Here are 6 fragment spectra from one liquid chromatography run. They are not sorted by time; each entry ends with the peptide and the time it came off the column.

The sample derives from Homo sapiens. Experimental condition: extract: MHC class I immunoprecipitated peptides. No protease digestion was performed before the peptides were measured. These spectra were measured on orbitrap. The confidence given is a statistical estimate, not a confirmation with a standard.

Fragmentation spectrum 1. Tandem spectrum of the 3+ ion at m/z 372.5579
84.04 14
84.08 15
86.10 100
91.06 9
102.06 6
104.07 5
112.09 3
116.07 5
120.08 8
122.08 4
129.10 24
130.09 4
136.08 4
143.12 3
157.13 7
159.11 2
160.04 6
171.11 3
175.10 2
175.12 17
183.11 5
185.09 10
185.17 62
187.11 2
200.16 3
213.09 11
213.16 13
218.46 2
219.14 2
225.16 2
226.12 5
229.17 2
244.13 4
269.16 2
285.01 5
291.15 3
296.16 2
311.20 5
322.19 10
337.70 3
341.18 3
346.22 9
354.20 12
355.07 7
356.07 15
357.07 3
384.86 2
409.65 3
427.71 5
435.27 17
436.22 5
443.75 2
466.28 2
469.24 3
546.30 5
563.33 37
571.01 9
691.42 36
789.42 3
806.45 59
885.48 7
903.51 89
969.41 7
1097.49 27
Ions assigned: y(1) at 175.12; y(2) at 322.19; y(3) at 435.27; y(4) at 563.33; y(5) at 691.42; y(5)^2 at 346.22; y(6) at 806.45; y(7) at 903.51; b(2) at 213.16; y(4)-NH3 at 546.30; y(5)-NH3^2 at 337.70; y(6)-NH3 at 789.42; y(7)-NH3^2 at 443.75; a(2) at 185.17; PD-CO internal at 185.09; PD internal at 213.09; DK internal at 244.13; PDK internal at 341.18; PDKQ internal at 469.24; imm. Q-NH3 at 84.04; imm. K-NH3 at 84.08; imm. L/I at 86.10; imm. R-NH3 at 112.09; imm. F at 120.08
Hits:
  IVPDKQIFR, firm
Eluted at 47.9 min

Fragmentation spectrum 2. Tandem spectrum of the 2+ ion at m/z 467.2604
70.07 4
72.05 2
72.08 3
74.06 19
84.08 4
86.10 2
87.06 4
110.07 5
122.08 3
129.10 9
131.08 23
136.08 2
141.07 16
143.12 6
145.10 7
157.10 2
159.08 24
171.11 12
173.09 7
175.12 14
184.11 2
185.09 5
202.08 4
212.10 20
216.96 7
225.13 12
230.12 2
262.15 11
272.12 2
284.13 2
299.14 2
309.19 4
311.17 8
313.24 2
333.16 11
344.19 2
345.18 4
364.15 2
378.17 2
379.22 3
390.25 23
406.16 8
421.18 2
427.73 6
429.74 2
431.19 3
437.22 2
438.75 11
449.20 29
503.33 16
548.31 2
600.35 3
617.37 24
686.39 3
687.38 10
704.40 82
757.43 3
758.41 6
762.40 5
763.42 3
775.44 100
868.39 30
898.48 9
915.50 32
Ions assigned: y(1) at 175.12; y(2) at 262.15; y(3) at 390.25; y(4) at 503.33; y(5) at 617.37; y(5)^2 at 309.19; y(6) at 704.40; y(7) at 775.44; y(8)^2 at 438.75; b(2) at 159.08; b(3) at 230.12; b(5) at 431.19; y(5)-NH3 at 600.35; y(6)-H2O at 686.39; y(6)-NH3 at 687.38; y(6)-NH3^2 at 344.19; y(7)-H2O at 757.43; y(7)-NH3 at 758.41; y(7)-H2O^2 at 379.22; y(8)-H2O^2 at 429.74; b(2)-H2O at 141.07; b(3)-H2O at 212.10; b(4)-H2O at 299.14; a(2) at 131.08; TA-CO internal at 145.10; TA internal at 173.09; SN internal at 202.08; imm. T at 74.06; imm. K-NH3 at 84.08; imm. L/I at 86.10; imm. N at 87.06
Hits:
  GTASNIKSR, firm
Eluted at 11.7 min

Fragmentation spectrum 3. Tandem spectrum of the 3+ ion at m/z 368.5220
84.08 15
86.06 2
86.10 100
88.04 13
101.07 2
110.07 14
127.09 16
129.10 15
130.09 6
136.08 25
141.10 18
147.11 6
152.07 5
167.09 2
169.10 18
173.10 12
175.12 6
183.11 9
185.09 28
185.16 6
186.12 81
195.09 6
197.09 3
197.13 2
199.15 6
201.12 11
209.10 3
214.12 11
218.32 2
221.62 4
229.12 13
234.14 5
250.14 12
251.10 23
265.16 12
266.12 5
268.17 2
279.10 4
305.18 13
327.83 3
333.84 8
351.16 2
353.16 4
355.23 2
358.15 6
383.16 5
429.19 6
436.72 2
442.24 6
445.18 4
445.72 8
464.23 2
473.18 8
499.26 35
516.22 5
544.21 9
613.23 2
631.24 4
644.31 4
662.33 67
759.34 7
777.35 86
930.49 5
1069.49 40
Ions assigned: y(1) at 147.11; y(2) at 234.14; y(3) at 305.18; y(4) at 442.24; y(4)^2 at 221.62; y(5) at 499.26; y(5)^2 at 250.14; y(7) at 777.35; y(8)^2 at 445.72; b(2) at 214.12; y(1)-H2O at 129.10; y(1)-NH3 at 130.09; y(7)-H2O at 759.34; y(8)-H2O^2 at 436.72; b(2)-NH3 at 197.09; a(2) at 186.12; GH-CO internal at 167.09; GH internal at 195.09; ID-CO internal at 201.12; HA internal at 209.10; ID internal at 229.12; DY-CO internal at 251.10; GHA internal at 266.12; DY internal at 279.10; GHAS internal at 353.16; YGH internal at 358.15; YGHA internal at 429.19; imm. K-NH3 at 84.08; imm. L/I at 86.10; imm. D at 88.04; imm. H at 110.07; imm. Y at 136.08
Hits:
  NVIDYGHASK, firm
Eluted at 31.3 min

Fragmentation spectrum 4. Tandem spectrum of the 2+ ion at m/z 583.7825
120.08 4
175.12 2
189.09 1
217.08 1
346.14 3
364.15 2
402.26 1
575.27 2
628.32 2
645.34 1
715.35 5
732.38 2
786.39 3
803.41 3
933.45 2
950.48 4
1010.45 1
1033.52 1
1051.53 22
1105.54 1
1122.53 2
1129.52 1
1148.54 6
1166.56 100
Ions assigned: y(1) at 175.12; y(3) at 402.26; y(6) at 645.34; y(7) at 732.38; y(8) at 803.41; y(9) at 950.48; y(10) at 1051.53; b(2) at 217.08; b(3) at 364.15; y(6)-NH3 at 628.32; y(7)-NH3 at 715.35; y(8)-NH3 at 786.39; y(9)-NH3 at 933.45; y(10)-H2O at 1033.52; b(3)-H2O at 346.14; a(2) at 189.09; precursor-NH3^2 at 575.27; precursor at 1166.56; imm. F at 120.08
Hits:
  DTFASGGERAR, firm
Eluted at 23.0 min

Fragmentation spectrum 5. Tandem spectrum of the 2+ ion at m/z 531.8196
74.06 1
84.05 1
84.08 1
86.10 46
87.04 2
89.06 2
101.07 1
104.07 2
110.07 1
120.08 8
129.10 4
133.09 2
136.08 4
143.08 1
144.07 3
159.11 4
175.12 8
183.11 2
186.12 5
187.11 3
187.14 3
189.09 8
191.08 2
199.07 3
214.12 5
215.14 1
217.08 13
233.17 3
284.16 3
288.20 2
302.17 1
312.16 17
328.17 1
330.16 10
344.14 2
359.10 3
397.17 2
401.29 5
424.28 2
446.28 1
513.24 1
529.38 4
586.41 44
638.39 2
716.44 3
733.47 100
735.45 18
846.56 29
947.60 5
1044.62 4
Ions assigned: y(1) at 175.12; y(2) at 288.20; y(3) at 401.29; y(4) at 529.38; y(5) at 586.41; y(6) at 733.47; y(7) at 846.56; y(8) at 947.60; b(2) at 217.08; b(3) at 330.16; y(6)-NH3 at 716.44; b(2)-H2O at 199.07; b(3)-H2O at 312.16; a(2) at 189.09; a(3) at 302.17; GK internal at 186.12; TI-CO internal at 187.14; TI internal at 215.14; IFGK internal at 446.28; imm. T at 74.06; imm. K-NH3 at 84.08; imm. L/I at 86.10; imm. F at 120.08
Hits:
  DTIFGKIIR, firm
Eluted at 70.9 min

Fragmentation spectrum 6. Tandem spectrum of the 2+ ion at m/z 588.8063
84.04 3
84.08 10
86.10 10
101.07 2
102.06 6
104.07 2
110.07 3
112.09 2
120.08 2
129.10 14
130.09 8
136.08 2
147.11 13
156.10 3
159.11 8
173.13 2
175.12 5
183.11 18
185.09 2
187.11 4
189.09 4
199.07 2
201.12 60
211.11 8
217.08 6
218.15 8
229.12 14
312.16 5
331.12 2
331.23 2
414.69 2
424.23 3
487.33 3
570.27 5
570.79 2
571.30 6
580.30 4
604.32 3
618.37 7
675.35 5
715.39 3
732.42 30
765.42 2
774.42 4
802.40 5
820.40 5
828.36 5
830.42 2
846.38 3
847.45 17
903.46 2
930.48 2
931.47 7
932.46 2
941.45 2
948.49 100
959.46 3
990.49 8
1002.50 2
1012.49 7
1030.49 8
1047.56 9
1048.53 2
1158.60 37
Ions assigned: y(1) at 147.11; y(2) at 218.15; y(3) at 331.23; y(4) at 487.33; y(5) at 618.37; y(6) at 732.42; y(7) at 847.45; y(7)^2 at 424.23; y(8) at 948.49; y(9) at 1047.56; b(2) at 229.12; b(7) at 846.38; b(8) at 959.46; b(9) at 1030.49; y(1)-H2O at 129.10; y(1)-NH3 at 130.09; y(6)-NH3 at 715.39; y(7)-NH3 at 830.42; y(8)-H2O at 930.48; y(8)-NH3 at 931.47; b(2)-H2O at 211.11; b(3)-H2O at 312.16; b(7)-H2O at 828.36; b(7)-H2O^2 at 414.69; b(8)-H2O at 941.45; b(9)-H2O at 1012.49; a(1) at 102.06; a(2) at 201.12; TD-CO internal at 189.09; TD-H2O internal at 199.07; TD internal at 217.08; TDN internal at 331.12; imm. E-H2O at 84.04; imm. K-NH3 at 84.08; imm. L/I at 86.10; imm. R-NH3 at 112.09
Hits:
  EVTDNMRIAK, firm
Eluted at 36.1 min